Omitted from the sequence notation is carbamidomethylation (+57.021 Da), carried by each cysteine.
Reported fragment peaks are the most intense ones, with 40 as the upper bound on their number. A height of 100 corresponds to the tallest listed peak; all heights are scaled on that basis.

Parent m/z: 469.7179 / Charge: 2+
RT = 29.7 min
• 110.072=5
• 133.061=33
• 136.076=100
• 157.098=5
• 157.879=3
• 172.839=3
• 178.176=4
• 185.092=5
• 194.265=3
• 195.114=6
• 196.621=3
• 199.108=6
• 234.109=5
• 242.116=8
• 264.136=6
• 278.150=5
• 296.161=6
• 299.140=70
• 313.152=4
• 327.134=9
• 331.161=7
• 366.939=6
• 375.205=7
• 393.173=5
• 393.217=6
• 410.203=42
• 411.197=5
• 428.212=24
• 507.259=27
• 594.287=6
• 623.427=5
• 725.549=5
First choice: YYSPPPTN
Confidence in the match: firm
Modifications: none; Theoretical neutral mass: 937.4181 Da; Mass error: +3.3 ppm; Bond coverage: 5 of 7; Organism: Homo sapiens; Residues whose order the peaks leave open: S3-P4
Peak identities: 136.076 [imm(Y)], 299.140 [a2], 410.203 [y4-H2O], 133.061 [y1], 507.259 [y5-H2O], 428.212 [y4], 327.134 [b2], 331.161 [y3], 594.287 [y6-H2O], 195.114 [int. PP], 296.161 [int. PPT], 199.108 [int. PT], 157.098 [int. SP-CO], 234.109 [y2], 185.092 [int. SP], 278.150 [int. PPT-H2O], 313.152 [y3-H2O]

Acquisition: Species sampled: Homo sapiens. The technique used to fragment the peptides was HCD.